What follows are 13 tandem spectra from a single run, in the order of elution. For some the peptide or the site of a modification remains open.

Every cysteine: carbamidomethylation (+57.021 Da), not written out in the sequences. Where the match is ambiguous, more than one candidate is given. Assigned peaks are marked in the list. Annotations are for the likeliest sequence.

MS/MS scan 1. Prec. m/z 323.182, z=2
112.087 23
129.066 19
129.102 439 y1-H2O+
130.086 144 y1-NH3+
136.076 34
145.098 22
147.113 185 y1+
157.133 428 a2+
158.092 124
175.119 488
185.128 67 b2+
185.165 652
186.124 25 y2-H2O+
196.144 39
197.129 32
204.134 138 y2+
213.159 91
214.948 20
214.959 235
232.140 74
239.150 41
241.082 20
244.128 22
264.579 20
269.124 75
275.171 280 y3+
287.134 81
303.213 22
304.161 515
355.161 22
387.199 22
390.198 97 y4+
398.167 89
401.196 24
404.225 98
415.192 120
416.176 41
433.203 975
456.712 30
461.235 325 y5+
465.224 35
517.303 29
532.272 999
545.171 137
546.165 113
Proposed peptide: ALADAGK (confidence 85%)

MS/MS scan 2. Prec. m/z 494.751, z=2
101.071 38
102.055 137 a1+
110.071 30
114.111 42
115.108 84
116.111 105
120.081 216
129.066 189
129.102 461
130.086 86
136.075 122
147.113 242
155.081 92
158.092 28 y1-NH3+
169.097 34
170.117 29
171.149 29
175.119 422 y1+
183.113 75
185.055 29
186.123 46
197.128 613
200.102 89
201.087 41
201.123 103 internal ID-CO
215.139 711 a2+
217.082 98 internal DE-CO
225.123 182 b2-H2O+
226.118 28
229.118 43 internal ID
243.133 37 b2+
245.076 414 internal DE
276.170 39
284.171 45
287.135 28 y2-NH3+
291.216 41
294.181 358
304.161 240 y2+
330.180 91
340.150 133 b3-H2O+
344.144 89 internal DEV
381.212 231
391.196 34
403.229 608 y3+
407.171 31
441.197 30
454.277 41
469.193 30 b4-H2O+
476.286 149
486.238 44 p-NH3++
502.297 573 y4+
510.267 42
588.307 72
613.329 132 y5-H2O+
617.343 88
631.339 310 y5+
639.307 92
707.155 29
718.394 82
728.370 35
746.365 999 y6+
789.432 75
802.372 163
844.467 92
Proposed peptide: EIDEVVER (confidence 98%)

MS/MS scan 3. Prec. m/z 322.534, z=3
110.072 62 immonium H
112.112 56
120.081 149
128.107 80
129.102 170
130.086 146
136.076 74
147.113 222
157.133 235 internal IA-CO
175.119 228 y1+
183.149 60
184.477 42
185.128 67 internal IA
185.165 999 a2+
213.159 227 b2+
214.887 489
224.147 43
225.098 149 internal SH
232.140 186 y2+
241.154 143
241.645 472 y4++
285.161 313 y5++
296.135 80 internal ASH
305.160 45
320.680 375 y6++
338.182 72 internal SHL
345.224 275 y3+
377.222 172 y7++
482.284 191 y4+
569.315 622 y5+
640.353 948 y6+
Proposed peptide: IVIASHLGR (confidence 90%)

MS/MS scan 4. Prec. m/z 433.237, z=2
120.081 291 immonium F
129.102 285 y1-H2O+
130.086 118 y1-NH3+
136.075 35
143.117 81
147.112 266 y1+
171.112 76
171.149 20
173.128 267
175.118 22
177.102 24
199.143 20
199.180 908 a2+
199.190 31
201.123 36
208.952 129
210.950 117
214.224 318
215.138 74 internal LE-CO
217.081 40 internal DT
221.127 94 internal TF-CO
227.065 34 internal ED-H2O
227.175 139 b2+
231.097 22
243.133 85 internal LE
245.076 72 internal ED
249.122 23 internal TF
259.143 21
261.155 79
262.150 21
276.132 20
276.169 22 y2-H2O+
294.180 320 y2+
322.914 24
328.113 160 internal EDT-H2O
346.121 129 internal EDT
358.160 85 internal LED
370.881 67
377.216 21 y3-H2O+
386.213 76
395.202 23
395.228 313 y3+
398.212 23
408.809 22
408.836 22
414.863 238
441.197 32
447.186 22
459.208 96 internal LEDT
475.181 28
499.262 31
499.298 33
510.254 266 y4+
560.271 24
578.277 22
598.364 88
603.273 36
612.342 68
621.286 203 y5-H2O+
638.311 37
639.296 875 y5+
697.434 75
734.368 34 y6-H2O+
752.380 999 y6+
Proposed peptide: ILEDTFK (confidence 98%)

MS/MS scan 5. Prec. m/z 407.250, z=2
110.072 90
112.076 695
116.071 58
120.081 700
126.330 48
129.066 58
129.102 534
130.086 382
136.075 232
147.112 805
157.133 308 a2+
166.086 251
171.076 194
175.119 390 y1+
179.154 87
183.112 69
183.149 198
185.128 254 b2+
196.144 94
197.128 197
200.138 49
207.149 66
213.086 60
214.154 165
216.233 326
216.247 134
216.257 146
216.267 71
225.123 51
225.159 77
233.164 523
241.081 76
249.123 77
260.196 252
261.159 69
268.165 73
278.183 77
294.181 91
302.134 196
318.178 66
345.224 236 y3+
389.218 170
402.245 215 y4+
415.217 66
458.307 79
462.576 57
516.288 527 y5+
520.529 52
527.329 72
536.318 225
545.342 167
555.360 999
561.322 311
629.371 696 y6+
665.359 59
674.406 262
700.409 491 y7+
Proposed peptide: IAINGLGR (confidence 95%)

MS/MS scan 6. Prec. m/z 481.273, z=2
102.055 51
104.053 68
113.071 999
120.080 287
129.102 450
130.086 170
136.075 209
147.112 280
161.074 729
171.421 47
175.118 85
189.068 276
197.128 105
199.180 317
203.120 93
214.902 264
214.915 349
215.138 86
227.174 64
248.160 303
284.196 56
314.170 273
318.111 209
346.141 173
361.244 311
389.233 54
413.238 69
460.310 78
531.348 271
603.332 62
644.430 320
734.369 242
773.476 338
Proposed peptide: none found

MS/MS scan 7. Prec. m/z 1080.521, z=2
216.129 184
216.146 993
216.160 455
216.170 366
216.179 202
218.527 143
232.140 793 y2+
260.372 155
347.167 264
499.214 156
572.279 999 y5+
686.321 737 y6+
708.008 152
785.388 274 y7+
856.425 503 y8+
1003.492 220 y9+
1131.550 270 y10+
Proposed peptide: EIGVDTGGSNVQFAVNPENGR (confidence 90%)

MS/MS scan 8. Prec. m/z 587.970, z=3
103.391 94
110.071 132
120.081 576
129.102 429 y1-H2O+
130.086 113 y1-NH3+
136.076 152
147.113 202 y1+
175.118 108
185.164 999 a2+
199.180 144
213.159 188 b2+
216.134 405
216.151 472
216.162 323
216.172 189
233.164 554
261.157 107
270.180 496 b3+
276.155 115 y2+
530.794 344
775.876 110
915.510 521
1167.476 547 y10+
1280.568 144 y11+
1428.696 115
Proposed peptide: VIGVLIMEDESGKDEK (confidence 90%)

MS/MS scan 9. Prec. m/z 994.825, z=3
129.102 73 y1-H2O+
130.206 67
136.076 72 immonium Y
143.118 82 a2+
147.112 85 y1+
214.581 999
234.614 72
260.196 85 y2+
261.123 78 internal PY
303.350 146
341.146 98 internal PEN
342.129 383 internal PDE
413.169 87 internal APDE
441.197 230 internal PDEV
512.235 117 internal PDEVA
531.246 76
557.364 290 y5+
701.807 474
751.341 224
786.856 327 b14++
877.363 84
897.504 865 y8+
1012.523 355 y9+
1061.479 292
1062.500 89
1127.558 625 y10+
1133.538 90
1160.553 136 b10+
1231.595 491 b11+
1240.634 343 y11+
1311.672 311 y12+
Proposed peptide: VAPYYGCHVLAPDEVALDDPENPTVLK (confidence 85%)

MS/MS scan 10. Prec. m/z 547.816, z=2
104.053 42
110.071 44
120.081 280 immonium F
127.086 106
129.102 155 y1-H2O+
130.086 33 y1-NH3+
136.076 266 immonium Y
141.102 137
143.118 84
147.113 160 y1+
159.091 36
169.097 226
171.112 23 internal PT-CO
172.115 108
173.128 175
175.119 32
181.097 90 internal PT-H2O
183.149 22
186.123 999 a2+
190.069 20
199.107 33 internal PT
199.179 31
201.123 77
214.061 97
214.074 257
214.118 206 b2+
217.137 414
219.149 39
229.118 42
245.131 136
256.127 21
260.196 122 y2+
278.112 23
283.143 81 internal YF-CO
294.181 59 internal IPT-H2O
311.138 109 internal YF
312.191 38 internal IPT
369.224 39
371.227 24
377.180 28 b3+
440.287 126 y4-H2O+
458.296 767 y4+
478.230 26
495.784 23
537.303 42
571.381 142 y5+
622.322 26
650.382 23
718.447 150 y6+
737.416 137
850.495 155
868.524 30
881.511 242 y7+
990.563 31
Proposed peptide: NVYFIPTLK (confidence 90%)

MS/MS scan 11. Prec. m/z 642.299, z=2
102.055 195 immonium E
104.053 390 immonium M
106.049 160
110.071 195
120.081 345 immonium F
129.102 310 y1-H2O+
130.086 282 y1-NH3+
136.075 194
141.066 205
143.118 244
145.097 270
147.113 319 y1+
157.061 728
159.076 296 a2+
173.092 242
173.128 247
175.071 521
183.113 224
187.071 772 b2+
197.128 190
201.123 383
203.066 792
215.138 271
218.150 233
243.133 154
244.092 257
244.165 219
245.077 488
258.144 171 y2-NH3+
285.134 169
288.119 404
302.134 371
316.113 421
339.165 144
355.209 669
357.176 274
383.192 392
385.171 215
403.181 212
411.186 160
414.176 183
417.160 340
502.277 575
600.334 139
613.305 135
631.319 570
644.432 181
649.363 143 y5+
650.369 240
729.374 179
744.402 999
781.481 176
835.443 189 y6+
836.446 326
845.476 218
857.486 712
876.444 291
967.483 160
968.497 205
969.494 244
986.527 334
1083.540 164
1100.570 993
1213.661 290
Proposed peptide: GEMMWNFLQK (confidence 90%)

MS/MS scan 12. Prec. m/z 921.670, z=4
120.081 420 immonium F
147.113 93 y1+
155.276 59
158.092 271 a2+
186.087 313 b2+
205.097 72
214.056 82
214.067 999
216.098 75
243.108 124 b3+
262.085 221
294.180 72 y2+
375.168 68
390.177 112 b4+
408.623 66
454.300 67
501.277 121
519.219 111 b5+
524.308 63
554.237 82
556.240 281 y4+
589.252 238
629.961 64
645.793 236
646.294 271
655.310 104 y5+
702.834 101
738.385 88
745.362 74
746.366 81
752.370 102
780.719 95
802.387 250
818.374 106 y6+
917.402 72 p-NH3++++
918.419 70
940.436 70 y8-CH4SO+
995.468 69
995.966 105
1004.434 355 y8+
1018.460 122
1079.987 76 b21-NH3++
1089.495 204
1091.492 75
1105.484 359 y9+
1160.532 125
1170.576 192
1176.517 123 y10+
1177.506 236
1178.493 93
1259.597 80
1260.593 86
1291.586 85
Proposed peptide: NAGFEPGIVAM(ox)KVEEADENTGFNAATGEYVDM(ox)FK (confidence 90%)

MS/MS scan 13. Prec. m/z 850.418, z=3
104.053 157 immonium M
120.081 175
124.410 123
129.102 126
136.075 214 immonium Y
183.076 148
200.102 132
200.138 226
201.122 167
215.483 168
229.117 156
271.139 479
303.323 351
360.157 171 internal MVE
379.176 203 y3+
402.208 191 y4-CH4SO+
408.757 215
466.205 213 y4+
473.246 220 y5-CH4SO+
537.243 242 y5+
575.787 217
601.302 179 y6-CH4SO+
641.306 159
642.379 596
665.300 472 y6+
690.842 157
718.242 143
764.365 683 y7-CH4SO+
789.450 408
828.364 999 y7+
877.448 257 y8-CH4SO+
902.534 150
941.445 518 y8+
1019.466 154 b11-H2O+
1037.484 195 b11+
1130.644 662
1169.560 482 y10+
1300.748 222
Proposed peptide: VATATSSQGYALMVEVLYQASGM(ox)R (confidence 90%)

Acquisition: The sample originates from Nautilia sp. PV-1. Cells lysed in Laemmli buffer with sonication and urea, SDS-PAGE gel bands trypsin-digested, peptides desalted on a precolumn and separated on a 75 µm nano column; label-free spectral counting on Q Exactive HF with nanoelectrospray. Experimental condition: strain: PV-1; material: cells; genome: NZ_CP026530. The sample was digested using trypsin. For these measurements the instrument was Q Exactive HF.